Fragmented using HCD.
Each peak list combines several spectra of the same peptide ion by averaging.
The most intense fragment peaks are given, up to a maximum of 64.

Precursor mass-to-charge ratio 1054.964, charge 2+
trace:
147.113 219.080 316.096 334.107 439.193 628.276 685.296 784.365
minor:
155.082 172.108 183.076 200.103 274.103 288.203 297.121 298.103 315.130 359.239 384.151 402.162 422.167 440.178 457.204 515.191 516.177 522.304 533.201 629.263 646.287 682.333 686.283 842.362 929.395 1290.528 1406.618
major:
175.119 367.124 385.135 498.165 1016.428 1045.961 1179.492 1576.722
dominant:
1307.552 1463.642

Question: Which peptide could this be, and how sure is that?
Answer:
1) QADSMLGVQYSSC[+57.0215]C[+57.0215]YAIR | very high

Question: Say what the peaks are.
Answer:
172.108	a2
175.119	y1
183.076	b2-NH3
200.103	b2
219.080	int SM
274.103	int ADS
288.203	y2
297.121	b3-H2O
298.103	b3-NH3
315.130	b3
316.096	int DSM-H2O
334.107	int DSM
359.239	y3
384.151	b4-H2O
385.135	b4-NH3
402.162	b4
498.165	int YSSC[+57.0215]
515.191	b5-H2O
516.177	b5-NH3
522.304	y4
533.201	b5
628.276	b6-H2O
629.263	b6-NH3
646.287	b6
682.333	y5
685.296	b7-H2O
686.283	b7-NH3
784.365	b8-H2O
842.362	y6
929.395	y7
1016.428	y8
1045.961	precursor-H2O++
1179.492	y9
1290.528	y10-NH3
1307.552	y10
1406.618	y11
1463.642	y12
1576.722	y13

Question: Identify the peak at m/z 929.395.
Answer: Identity of m/z 929.395: y7 - the last 7 residues (SCCYAIR), charge 1+.

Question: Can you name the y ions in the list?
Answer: y1, y2, y3, y4, y5, y6, y7, y8, y9, y10, y11, y12 and y13.